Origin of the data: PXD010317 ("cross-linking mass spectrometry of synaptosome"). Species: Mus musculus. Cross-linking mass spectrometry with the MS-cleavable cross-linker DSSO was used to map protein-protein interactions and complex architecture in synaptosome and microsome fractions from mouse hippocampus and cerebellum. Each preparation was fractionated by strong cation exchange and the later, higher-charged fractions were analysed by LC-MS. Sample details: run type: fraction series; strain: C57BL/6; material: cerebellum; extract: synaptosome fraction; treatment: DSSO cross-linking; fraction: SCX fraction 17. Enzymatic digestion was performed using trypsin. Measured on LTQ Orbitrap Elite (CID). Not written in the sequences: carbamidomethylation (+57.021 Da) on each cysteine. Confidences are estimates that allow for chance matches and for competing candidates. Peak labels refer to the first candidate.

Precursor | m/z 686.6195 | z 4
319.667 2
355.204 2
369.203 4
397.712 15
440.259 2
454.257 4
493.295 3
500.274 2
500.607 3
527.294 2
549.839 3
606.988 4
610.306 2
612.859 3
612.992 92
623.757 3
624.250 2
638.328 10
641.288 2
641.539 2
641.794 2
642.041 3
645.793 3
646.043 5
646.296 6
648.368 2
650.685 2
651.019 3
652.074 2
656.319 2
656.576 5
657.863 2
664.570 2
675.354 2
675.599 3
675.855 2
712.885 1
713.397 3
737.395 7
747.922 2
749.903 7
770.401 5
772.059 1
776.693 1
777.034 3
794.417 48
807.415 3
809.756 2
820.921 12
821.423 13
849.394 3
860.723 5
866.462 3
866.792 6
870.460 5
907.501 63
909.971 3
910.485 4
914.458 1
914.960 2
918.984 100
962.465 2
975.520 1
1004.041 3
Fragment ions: 713.40 y7, 648.37 y13^2+, 712.89 y14^2+, 820.92 y16^2+, 870.46 y17^2+, 918.98 y18^2+, 612.99 y18^3+, 975.52 y19^2+, 650.69 y19^3+, 1004.04 y20^2+, 638.33 b5, 319.67 b5^2+, 737.40 b6, 369.20 b6^2+, 794.42 b7, 397.71 b7^2+, 907.50 b8, 454.26 b8^2+, 866.46 b25^3+, 909.97 y18-H2O^2+, 527.29 internal-RELQ, 651.02 y19^3+ isotope, 821.42 y16^2+ isotope, 866.79 b25^3+ isotope
Match: (pyro)-QRELQVGIPVTDEAGQRLGHSVTAAK (prob. 0.90)
Modifications: cyclisation to pyroglutamate on the N-terminus; Molecular formula: C117H195N37O39; Calculated mass: 2742.4413 Da; Error: +2.8 ppm; Share of listed intensity explained: 78%; Bonds covered: 10 of 25; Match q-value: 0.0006; Residues whose order the peaks leave open: Q1-Q5, T11-D12, A14-G19, H20-A25